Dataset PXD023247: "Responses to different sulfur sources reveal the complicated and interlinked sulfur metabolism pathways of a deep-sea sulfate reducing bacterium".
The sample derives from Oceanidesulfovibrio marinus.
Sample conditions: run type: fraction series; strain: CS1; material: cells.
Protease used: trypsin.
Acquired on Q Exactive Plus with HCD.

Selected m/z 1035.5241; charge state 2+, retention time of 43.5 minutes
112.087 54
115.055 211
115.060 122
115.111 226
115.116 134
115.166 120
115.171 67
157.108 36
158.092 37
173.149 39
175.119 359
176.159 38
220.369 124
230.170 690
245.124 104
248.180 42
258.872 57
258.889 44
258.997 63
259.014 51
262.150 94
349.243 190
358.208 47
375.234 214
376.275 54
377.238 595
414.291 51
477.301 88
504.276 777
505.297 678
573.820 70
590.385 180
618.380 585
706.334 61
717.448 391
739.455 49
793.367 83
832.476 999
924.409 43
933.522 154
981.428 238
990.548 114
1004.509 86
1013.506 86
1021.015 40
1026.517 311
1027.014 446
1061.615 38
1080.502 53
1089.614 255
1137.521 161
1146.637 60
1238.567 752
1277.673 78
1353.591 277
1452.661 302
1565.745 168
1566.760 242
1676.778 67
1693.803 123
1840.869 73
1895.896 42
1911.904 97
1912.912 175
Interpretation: [TMT6plex]-FQIVDTGVGMSSDEISR
Probability correct: 99%
PTMs: a TMT 6/10/11-plex tag on the N-terminus
Elemental formula: C85[13C]4H145N22[15N]O31S
Theoretical neutral mass: 2069.0302 Da
Mass error: +1.7 ppm
Explained intensity: 82%
Cleavages seen: 15 of 16
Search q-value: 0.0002
From protein: histidine kinase (E8L03_08725, A0ABX6NG36)
Measured neutral mass: 2069.034 Da
Assigned peaks:
* 175.12 = y1 +R
* 262.15 = y2 +S
* 375.23 = y3 +I
* 504.28 = y4 +E
* 706.33 = y6 +SD
* 793.37 = y7 +S
* 924.41 = y8 +M
* 981.43 = y9 +G
* 1080.50 = y10 +V
* 1137.52 = y11 +G
* 1238.57 = y12 +T
* 1353.59 = y13 +D
* 1452.66 = y14 +V
* 1565.75 = y15 +I
* 1693.80 = y16 +Q
* 377.24 = b1 +[TMT6plex]-F
* 505.30 = b2 +Q
* 618.38 = b3 +I
* 717.45 = b4 +V
* 832.48 = b5 +D
* 933.52 = b6 +T
* 990.55 = b7 +G
* 1089.61 = b8 +V
* 1146.64 = b9 +G
* 1277.67 = b10 +M
* 1566.76 = b13 +SSD
* 157.11 = y1-H2O
* 158.09 = y1-NH3
* 245.12 = y2-NH3
* 358.21 = y3-NH3
* 1676.78 = y16-NH3
* 349.24 = a1
* 477.30 = a2
* 590.39 = a3
* 1061.62 = a8
* 1026.52 = parent-H2O++
* 1027.01 = parent-NH3++
* 112.09 = immonium R-NH3
* 230.17 = cleaved tag